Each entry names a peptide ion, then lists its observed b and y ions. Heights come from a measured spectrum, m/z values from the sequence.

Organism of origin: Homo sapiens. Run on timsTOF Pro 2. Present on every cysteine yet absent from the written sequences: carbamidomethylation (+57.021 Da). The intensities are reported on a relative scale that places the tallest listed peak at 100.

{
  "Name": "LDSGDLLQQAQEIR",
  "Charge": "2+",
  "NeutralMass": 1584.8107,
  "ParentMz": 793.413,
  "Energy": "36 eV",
  "productMz": [229.12, 288.20, 316.15, 373.17, 417.25, 488.20, 545.30, 601.28, 616.34, 714.37, 744.40, 842.43, 872.46, 970.48, 985.54, 1041.52, 1098.63, 1169.58, 1213.65, 1270.68, 1298.62, 1357.71, 1411.71, 1472.73],
  "rel": [12, 14, 9, 18, 35, 30, 37, 62, 37, 32, 25, 41, 100, 21, 47, 15, 17, 11, 6, 5, 13, 12, 5, 13],
  "annotation": ["b(2)", "y(2)", "b(3)", "b(4)", "y(3)", "b(5)", "y(4)", "b(6)", "y(5)", "b(7)", "y(6)", "b(8)", "y(7)", "b(9)", "y(8)", "b(10)", "y(9)", "b(11)", "y(10)", "y(11)", "b(12)", "y(12)", "b(13)", "y(13)"]
}

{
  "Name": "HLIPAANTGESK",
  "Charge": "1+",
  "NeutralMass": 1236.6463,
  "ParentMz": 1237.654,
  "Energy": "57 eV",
  "productMz": [364.23, 461.29, 521.26, 603.36, 635.30, 706.34, 717.40, 777.37, 818.45, 874.43, 987.51, 1004.52, 1091.55],
  "rel": [63, 56, 22, 48, 100, 46, 80, 24, 27, 70, 41, 81, 36],
  "annotation": ["b(3)", "b(4)", "y(5)", "b(6)", "y(6)", "y(7)", "b(7)", "y(8)", "b(8)", "y(9)", "y(10)", "b(10)", "b(11)"]
}

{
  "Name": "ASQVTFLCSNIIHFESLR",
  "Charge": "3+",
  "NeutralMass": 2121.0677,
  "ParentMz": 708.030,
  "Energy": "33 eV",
  "productMz": [634.32, 651.35, 688.34, 788.40, 868.94, 874.43, 901.49, 918.48, 1108.51],
  "rel": [35, 60, 79, 43, 79, 7, 16, 100, 42],
  "annotation": ["b(6)", "y(5)", "y(11)++", "y(6)", "y(14)++", "b(15)++", "y(7)", "y(15)++", "b(10)"]
}

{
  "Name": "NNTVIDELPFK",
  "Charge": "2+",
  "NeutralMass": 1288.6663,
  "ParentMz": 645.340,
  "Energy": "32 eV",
  "productMz": [229.09, 294.18, 391.23, 429.21, 633.36, 748.39, 786.36, 861.47, 960.54, 996.50, 1061.59],
  "rel": [49, 72, 12, 68, 70, 100, 63, 91, 24, 41, 96],
  "annotation": ["b(2)", "y(2)", "y(3)", "b(4)", "y(5)", "y(6)", "b(7)", "y(7)", "y(8)", "b(9)", "y(9)"]
}

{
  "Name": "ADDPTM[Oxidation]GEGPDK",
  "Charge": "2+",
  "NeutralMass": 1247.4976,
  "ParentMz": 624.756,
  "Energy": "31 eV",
  "productMz": [302.10, 359.19, 399.15, 416.21, 545.26, 602.28, 647.23, 704.26, 749.31, 833.30, 850.36, 947.41, 1062.44, 1177.47],
  "rel": [54, 35, 41, 100, 44, 58, 20, 84, 47, 57, 58, 57, 71, 52],
  "annotation": ["b(3)", "y(3)", "b(4)", "y(4)", "y(5)", "y(6)", "b(6)", "b(7)", "y(7)", "b(8)", "y(8)", "y(9)", "y(10)", "y(11)"]
}

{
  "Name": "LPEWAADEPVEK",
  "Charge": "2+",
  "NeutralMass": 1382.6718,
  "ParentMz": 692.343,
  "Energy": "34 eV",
  "productMz": [276.16, 340.19, 375.22, 472.28, 526.27, 597.30, 601.32, 668.34, 716.35, 783.37, 787.38, 858.42, 912.41, 1044.50, 1108.53, 1173.54, 1237.57, 1270.59],
  "rel": [61, 76, 48, 49, 37, 65, 70, 9, 47, 19, 73, 100, 52, 62, 35, 62, 18, 8],
  "annotation": ["y(2)", "b(3)", "y(3)", "y(4)", "b(4)", "b(5)", "y(5)", "b(6)", "y(6)", "b(7)", "y(7)", "y(8)", "b(8)", "y(9)", "b(10)", "y(10)", "b(11)", "y(11)"]
}